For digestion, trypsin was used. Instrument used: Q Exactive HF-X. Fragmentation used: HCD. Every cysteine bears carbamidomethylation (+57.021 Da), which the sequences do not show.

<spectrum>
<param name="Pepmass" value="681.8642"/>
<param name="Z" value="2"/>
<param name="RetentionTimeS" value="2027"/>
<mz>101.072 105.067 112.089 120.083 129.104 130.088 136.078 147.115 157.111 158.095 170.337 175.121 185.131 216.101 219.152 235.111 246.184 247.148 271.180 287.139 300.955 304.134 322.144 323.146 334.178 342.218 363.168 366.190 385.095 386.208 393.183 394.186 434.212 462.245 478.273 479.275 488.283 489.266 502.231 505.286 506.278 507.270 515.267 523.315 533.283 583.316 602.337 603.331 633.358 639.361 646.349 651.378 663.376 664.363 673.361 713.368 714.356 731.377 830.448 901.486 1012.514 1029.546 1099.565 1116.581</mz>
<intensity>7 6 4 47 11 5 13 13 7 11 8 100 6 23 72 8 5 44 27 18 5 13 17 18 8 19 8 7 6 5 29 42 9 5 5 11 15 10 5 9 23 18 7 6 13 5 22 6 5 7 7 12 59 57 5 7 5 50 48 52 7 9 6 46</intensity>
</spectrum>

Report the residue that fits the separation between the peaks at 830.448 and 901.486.
The residue mass of alanine (A) is 71.037, which matches the gap of 71.038.

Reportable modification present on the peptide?
No reportable modification.

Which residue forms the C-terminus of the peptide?
Residue: lysine (K).

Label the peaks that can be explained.
| m/z | ion |
|---|---|
| 147.115 | y1+ |
| 246.184 | y2+ |
| 602.337 | y6+ |
| 731.377 | y7+ |
| 366.190 | y7++ |
| 830.448 | y8+ |
| 901.486 | y9+ |
| 1029.546 | y10+ |
| 1116.581 | y11+ |
| 247.148 | b2+ |
| 334.178 | b3+ |
| 462.245 | b4+ |
| 533.283 | b5+ |
| 129.104 | y1-H2O+ |
| 130.088 | y1-NH3+ |
| 713.368 | y7-H2O+ |
| 714.356 | y7-NH3+ |
| 1012.514 | y10-NH3+ |
| 219.152 | a2+ |
| 505.286 | a5+ |
| 216.101 | internal SQ |
| 235.111 | internal FS |
| 287.139 | internal SQA |
| 363.168 | internal FSQ |
| 386.208 | internal SQAV |
| 434.212 | internal FSQA |
| 101.072 | immonium Q |
| 120.083 | immonium F |

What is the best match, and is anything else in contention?
VFSQAVENGGQVK (confidence 99%)

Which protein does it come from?
Aspartate--tRNA ligase (aspS, A0A1D2K775, Brochothrix thermosphacta), residues 312 to 324.

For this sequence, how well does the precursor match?
The calculated m/z equals 681.8542; accordingly, the error equals +14.6 ppm.